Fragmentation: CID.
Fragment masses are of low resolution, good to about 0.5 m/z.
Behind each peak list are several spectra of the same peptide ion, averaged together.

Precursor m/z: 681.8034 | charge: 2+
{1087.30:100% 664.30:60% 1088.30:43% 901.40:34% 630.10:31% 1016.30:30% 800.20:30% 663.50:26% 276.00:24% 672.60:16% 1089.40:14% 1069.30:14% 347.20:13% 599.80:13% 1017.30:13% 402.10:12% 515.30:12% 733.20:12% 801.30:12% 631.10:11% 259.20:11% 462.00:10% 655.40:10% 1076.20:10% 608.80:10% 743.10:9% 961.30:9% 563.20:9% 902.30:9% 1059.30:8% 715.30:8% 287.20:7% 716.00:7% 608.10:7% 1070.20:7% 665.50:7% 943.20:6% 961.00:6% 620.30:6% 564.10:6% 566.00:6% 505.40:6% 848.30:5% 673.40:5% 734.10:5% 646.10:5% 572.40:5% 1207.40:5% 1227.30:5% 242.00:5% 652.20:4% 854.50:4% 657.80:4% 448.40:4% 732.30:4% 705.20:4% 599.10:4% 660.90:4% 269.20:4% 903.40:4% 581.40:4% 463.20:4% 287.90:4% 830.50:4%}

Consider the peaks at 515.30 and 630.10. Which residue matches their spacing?
They sit 114.80 apart, and that matches aspartate (D) (residue mass 115.03).

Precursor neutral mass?
By the relation M = (m/z − 1.00728) × 2, M is 1361.592 Da.

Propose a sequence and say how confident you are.
FQADTGIDIDMH
Confidence in the match: confident
Runners-up: none in contention

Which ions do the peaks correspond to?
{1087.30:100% [y10] 664.30:60% [none] 1088.30:43% [y10 isotope] 901.40:34% [y8] 630.10:31% [y5] 1016.30:30% [y9] 800.20:30% [y7] 663.50:26% [none] 276.00:24% [b2] 672.60:16% [precursor-H2O^2] 1089.40:14% [none] 1069.30:14% [y10-H2O] 347.20:13% [b3] 599.80:13% [none] 1017.30:13% [y9 isotope] 402.10:12% [y3] 515.30:12% [y4] 733.20:12% [b7] 801.30:12% [y7 isotope] 631.10:11% [y5 isotope] 259.20:11% [none] 462.00:10% [b4] 655.40:10% [none] 1076.20:10% [b10] 608.80:10% [none] 743.10:9% [y6] 961.30:9% [b9] 563.20:9% [b5] 902.30:9% [y8 isotope] 1059.30:8% [b10-NH3] 715.30:8% [b7-H2O] 287.20:7% [none] 716.00:7% [none] 608.10:7% [y11^2] 1070.20:7% [y10-H2O isotope] 665.50:7% [none] 943.20:6% [b9-H2O] 961.00:6% [none] 620.30:6% [b6] 564.10:6% [none] 566.00:6% [none] 505.40:6% [none] 848.30:5% [b8] 673.40:5% [none] 734.10:5% [b7 isotope] 646.10:5% [none] 572.40:5% [none] 1207.40:5% [b11] 1227.30:5% [none] 242.00:5% [none] 652.20:4% [none] 854.50:4% [none] 657.80:4% [none] 448.40:4% [none] 732.30:4% [none] 705.20:4% [a7] 599.10:4% [none] 660.90:4% [none] 269.20:4% [none] 903.40:4% [none] 581.40:4% [none] 463.20:4% [none] 287.90:4% [none] 830.50:4% [none]}

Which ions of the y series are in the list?
y3, y4, y5, y6, y7, y8, y9, y10 and y11.

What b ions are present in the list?
b2, b3, b4, b5, b6, b7, b8, b9, b10 and b11.

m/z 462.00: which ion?
That's b4 at m/z 462.00, in other words the first 4 residues (FQAD), charge 1+.

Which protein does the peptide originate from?
Glutamate decarboxylase alpha (gadA, P69908), residues 230 to 241; it is shared, with other genes numbering 1.